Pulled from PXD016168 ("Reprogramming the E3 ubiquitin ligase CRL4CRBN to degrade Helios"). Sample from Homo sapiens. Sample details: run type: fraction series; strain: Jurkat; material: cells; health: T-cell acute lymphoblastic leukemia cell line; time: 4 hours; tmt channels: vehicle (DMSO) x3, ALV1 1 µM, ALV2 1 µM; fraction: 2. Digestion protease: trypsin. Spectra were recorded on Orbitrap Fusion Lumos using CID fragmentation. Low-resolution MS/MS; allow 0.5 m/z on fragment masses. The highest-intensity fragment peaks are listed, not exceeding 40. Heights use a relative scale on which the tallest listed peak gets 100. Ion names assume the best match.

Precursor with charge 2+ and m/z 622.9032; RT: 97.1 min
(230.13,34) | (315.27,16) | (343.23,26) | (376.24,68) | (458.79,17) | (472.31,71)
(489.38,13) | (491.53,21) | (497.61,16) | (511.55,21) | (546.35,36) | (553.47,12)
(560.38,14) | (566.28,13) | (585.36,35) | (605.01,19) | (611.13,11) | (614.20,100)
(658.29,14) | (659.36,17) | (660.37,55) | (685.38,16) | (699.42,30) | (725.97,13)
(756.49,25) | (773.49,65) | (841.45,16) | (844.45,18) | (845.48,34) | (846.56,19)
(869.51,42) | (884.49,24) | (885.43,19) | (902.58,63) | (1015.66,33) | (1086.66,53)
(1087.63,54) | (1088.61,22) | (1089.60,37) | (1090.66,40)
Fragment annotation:
m/z 376.24: y1
m/z 489.38: y2
m/z 546.35: y3
m/z 660.37: y4
m/z 773.49: y5
m/z 902.58: y6
m/z 343.23: b1
m/z 472.31: b2
m/z 585.36: b3
m/z 699.42: b4
m/z 869.51: b6
m/z 884.49: y6-H2O
m/z 315.27: a1
m/z 756.49: b5 or y5-NH3
m/z 614.20: precursor-H2O++
Best hit: (tmt)-LELNGIK(tmt)
Match probability: 0.99
Mods: a TMT 6/10/11-plex tag on the N-terminus and a TMT 6/10/11-plex tag on K7
Formula: C51[13C]8H103N11[15N]2O15
Precursor mass error: +1.0 ppm
Share of listed intensity explained: 53%
Bonds covered: 6 of 6
From protein: Slit homolog 1 protein (SLIT1, O75093)
Organism: Homo sapiens
Measured neutral mass: 1243.792 Da